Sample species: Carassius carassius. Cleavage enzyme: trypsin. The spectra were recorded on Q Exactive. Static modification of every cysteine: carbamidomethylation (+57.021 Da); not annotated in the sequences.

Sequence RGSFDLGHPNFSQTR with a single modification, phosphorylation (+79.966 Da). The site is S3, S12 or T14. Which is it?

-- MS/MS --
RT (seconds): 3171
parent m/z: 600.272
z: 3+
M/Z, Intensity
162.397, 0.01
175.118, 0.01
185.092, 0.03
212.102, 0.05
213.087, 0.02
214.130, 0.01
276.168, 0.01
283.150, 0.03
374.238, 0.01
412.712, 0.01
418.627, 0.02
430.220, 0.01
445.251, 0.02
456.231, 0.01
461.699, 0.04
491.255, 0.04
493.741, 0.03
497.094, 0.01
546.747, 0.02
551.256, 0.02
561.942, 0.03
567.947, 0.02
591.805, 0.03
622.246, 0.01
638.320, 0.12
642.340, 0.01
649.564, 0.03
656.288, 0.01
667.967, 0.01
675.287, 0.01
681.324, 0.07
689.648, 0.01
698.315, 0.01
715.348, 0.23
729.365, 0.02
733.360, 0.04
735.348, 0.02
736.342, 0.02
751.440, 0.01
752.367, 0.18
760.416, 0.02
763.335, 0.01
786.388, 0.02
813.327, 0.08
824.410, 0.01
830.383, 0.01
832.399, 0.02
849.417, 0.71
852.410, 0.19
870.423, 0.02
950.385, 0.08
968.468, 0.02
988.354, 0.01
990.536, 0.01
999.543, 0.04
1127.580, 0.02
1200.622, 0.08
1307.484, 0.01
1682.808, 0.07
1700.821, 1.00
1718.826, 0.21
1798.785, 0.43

Compatible with y(5) at 638.320, y(6) at 752.367 and y(7) at 849.417: S3. Not compatible: S12. S3, not T14, is consistent with y(5) at 638.320, y(6) at 752.367 and y(7) at 849.417. The site is S3, that is, RGS[+79.9663]FDLGHPNFSQTR.

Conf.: 99%
Assigned peaks: 175.118 y(1); 212.102 int PN; 214.130 b(2); 276.168 y(2); 283.150 b(3)-H3PO4; 430.220 b(4)-H3PO4; 491.255 y(4); 493.741 y(8)++; 638.320 y(5); 715.348 b(7)-H3PO4; 752.367 y(6); 813.327 b(7); 832.399 y(7)-NH3; 849.417 y(7); 852.410 b(8)-H3PO4; 950.385 b(8); 968.468 y(8)-H2O; 1798.785 p